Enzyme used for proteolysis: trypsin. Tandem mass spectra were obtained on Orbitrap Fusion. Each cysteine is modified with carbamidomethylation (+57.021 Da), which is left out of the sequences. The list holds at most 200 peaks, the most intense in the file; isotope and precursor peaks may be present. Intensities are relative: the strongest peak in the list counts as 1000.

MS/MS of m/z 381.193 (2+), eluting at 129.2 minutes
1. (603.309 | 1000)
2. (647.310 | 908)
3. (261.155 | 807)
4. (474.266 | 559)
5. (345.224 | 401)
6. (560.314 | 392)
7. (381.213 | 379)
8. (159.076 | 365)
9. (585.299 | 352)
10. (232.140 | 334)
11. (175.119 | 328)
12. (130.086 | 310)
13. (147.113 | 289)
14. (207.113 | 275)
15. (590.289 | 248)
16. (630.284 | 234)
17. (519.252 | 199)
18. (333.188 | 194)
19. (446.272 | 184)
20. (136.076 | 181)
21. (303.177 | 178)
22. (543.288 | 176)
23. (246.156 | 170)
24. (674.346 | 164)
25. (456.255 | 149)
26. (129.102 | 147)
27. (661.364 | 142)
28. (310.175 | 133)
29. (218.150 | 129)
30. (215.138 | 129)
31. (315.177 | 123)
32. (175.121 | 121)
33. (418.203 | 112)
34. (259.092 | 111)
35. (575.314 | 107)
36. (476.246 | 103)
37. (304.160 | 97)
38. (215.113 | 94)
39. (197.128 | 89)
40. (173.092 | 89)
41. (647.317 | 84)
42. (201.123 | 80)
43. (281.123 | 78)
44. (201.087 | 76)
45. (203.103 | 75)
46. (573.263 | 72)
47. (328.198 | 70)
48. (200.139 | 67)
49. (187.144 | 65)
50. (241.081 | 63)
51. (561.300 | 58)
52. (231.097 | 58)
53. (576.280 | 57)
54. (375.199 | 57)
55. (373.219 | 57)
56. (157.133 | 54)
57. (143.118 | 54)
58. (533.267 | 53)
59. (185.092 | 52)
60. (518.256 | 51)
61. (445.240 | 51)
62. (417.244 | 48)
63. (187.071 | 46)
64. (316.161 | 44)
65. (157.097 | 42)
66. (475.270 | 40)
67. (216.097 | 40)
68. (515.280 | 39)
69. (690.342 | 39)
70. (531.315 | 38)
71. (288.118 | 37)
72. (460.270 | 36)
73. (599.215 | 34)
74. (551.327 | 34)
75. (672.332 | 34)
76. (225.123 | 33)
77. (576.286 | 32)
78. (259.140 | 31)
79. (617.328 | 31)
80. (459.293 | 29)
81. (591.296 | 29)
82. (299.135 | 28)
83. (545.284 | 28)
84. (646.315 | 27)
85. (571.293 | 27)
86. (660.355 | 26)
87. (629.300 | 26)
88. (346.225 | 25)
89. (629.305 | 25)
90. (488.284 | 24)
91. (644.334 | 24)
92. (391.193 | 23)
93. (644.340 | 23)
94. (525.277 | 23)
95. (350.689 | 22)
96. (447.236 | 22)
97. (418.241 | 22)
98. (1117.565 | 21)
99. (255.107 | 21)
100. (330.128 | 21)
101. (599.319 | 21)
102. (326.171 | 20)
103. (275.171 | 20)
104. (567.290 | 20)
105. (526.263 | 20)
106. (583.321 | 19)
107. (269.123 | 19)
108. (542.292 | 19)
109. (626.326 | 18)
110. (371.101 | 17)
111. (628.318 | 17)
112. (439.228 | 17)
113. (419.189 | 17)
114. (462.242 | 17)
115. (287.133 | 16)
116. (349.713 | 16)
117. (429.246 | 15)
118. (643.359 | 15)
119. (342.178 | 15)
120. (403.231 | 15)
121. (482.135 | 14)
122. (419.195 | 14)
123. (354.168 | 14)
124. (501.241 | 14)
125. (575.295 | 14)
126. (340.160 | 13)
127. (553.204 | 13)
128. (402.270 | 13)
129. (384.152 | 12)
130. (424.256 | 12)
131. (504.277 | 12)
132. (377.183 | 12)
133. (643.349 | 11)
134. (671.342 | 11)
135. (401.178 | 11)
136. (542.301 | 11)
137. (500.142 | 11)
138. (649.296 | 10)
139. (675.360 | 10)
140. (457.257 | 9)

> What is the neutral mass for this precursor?
M = (m/z − 1.00728) × 2 = 760.371 Da.

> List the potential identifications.
SAEEIGR (confidence 99%)

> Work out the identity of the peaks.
[(175.119, "y1"), (232.140, "y2"), (345.224, "y3"), (474.266, "y4"), (603.309, "y5"), (674.346, "y6"), (159.076, "b2"), (288.118, "b3"), (215.113, "y2-NH3"), (328.198, "y3-NH3"), (456.255, "y4-H2O"), (585.299, "y5-H2O"), (330.128, "int(AEE)"), (346.225, "y3+i"), (457.257, "y4-H2O+i"), (475.270, "y4+i")]

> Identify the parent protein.
SUF system NifU family Fe-S cluster assembly protein (FOC40_06485, A0A857AAT6), residues 82 to 88; the same sequence is also encoded elsewhere (other genes: 3).

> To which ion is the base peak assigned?
m/z 603.309, ion y5, the last 5 residues (EEIGR), charge 1+.

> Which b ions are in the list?
b2 and b3.

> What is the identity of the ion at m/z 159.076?
m/z 159.076 is identified as b2, representing the first 2 residues (SA), charge 1+.